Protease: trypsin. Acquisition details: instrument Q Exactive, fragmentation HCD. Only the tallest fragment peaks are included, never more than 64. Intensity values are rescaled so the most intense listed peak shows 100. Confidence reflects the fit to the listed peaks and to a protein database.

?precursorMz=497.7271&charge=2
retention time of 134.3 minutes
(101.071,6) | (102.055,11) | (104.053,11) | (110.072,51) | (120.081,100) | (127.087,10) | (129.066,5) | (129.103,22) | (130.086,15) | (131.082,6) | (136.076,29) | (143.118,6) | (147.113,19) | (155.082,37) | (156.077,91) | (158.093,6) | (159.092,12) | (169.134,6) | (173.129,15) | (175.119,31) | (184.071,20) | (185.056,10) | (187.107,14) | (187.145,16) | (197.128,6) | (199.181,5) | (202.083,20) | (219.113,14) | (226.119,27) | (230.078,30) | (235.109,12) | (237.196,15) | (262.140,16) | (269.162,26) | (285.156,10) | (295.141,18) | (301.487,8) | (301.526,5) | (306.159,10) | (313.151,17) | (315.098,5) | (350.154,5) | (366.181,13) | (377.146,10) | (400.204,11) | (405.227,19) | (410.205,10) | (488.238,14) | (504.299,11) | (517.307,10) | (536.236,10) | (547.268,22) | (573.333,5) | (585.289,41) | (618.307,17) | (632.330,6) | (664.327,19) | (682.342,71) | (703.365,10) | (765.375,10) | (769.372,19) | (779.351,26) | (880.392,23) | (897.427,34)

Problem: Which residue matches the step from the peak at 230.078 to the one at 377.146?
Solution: The interval measures 147.068 and matches phenylalanine (F), residue mass 147.068.

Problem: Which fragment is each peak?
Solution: 156.08: y1, 269.16: y2, 400.20: y3, 547.27: y4, 618.31: y5, 765.38: y6, 230.08: b2, 377.15: b3, 202.08: a2, 350.15: internal AFM, 366.18: internal FAF, 104.05: immonium M, 110.07: immonium H, 120.08: immonium F

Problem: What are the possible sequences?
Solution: NDFAFMLH - 0.99

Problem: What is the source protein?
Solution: Volume-regulated anion channel subunit LRRC8A (LRRC8A, Q8IWT6, Homo sapiens), residues 370 to 377; it is shared, with other genes numbering 22.